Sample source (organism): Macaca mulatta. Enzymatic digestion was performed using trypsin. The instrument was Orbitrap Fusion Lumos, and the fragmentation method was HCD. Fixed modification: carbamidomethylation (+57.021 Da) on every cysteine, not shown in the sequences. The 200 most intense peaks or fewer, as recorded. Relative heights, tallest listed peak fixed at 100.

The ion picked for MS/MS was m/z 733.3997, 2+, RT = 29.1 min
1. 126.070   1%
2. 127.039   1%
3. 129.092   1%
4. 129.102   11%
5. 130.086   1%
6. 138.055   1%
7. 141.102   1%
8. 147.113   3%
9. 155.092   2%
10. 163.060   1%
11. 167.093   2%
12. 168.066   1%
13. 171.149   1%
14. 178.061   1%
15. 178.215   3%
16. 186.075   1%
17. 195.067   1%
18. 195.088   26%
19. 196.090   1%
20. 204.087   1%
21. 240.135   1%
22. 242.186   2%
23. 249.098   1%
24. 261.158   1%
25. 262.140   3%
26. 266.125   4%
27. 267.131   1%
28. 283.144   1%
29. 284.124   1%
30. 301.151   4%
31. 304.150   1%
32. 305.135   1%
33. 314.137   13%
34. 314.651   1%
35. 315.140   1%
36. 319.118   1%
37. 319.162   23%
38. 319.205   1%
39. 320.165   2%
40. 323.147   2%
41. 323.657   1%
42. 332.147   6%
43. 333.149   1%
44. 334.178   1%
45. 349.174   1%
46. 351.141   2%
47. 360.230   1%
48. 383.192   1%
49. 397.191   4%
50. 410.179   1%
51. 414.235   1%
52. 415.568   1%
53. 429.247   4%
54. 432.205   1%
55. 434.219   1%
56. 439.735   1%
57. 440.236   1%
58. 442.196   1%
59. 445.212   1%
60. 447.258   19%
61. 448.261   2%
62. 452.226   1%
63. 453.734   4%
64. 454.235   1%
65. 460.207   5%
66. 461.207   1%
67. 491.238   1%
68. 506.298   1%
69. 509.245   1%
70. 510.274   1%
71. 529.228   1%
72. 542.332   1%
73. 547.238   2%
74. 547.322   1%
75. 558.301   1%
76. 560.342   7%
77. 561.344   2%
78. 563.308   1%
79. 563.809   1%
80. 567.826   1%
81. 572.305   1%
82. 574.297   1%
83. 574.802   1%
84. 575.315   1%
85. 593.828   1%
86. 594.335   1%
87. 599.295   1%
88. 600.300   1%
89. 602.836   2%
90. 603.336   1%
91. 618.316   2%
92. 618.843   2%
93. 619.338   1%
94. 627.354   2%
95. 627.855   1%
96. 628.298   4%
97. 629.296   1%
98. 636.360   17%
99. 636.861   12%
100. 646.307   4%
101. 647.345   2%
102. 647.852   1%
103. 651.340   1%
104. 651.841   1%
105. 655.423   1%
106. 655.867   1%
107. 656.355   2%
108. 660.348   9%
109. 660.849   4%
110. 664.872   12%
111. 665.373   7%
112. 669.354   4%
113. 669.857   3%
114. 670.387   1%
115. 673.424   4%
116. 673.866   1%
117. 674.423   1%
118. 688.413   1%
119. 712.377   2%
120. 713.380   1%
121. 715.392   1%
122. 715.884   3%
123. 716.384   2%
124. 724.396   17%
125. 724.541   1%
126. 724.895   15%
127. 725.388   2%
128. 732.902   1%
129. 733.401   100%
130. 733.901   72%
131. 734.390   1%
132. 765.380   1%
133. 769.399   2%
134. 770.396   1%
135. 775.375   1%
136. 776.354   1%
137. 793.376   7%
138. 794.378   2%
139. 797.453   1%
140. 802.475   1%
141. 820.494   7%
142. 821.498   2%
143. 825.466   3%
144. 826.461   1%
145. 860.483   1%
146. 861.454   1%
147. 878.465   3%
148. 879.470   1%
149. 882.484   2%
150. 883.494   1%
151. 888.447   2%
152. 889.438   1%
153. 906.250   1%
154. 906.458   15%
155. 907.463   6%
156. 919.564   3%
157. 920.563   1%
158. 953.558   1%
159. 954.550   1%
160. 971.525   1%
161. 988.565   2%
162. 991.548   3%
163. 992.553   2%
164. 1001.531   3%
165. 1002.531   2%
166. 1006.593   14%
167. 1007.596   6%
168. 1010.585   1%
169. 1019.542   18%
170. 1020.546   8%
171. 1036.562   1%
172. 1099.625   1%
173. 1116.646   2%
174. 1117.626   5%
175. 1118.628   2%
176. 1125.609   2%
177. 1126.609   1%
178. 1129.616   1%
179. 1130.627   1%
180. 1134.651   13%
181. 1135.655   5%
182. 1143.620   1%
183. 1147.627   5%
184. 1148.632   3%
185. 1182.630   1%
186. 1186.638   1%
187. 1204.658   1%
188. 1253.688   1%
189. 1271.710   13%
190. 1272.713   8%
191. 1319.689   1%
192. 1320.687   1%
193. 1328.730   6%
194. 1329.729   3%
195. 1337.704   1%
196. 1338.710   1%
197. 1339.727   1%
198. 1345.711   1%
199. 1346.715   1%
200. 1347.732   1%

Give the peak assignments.
y1 +K 147.113
y2 +D 262.140
y3 +G 319.162
y4 +K 447.258
y5 +I 560.342
y6 +L 673.424
y7 +F 820.494
y8 +V 919.564
y9 +S 1006.593
y10 +Q 1134.651
y10++ 567.826
y11 +H 1271.710
y11++ 636.360
y12 +G 1328.730
y12++ 664.872
b2 +HG 195.088
b3 +H 332.147
b4 +Q 460.207
b5 +S 547.238
b6 +V 646.307
b6++ 323.657
b7 +F 793.376
b7++ 397.191
b8 +L 906.458
b8++ 453.734
b9 +I 1019.542
b9++ 510.274
b10 +K 1147.627
b11 +G 1204.658
b11++ 602.836
b12 +D 1319.689
b12++ 660.348
y1-H2O 129.102
y1-NH3 130.086
y3-H2O 301.151
y4-H2O 429.247
y5-H2O 542.332
y7-H2O 802.475
y10-H2O 1116.646
y10-NH3 1117.626
y11-H2O++ 627.354
y12-H2O++ 655.867
y12-NH3++ 656.355
b3-H2O 314.137
b4-H2O 442.196
b5-H2O 529.228
b6-H2O 628.298
b6-H2O++ 314.651
b7-NH3 776.354
b8-H2O 888.447
b8-NH3 889.438
b9-H2O 1001.531
b11-H2O 1186.638
b11-H2O++ 593.828
b12-H2O++ 651.340
a2 167.093
a3 304.150
a6 618.316
a7 765.380
a8 878.465
a9 991.548
prec-H2O++ 724.396
prec++ 733.401
int(IK) 242.186
int(FL) 261.158
int(HQ) 266.125
int(GHQ) 323.147
int(SVF) 334.178
int(VFL) 360.230
int(GHQS) 410.179
int(IKGD) 414.235
int(HQSV) 452.226
b2 13C 196.090
int(HQ) 13C 267.131
b3-H2O 13C 315.140
y3 13C 320.165
b3 13C 333.149
y4 13C 448.261
b8++ 13C 454.235
b4 13C 461.207
y5 13C 561.344
b11-H2O++ 13C 594.335
b11++ 13C 603.336
y11-H2O++ 13C 627.855
b6-H2O 13C 629.296
y11++ 13C 636.861
b12-H2O++ 13C 651.841
b12++ 13C 660.849
y12++ 13C 665.373
y6 13C 674.423
prec-H2O++ 13C 724.895
prec++ 13C 733.901
b7 13C 794.378
y7 13C 821.498
a8 13C 879.470
b8 13C 907.463
y8 13C 920.563
a9 13C 992.553
b9-H2O 13C 1002.531
y9 13C 1007.596
b9 13C 1020.546
y10-NH3 13C 1118.628
y10 13C 1135.655
b10 13C 1148.632
y11 13C 1272.713
b12 13C 1320.687
y12 13C 1329.729

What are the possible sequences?
* HGHQSVFLIKGDK, 99%

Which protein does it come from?
Hemopexin (EGK_06541, G7NE15), residues 103 to 115 (shared; other genes: 1).

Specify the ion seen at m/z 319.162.
The peak at m/z 319.162 is y3: the last 3 residues (GDK), charge 1+.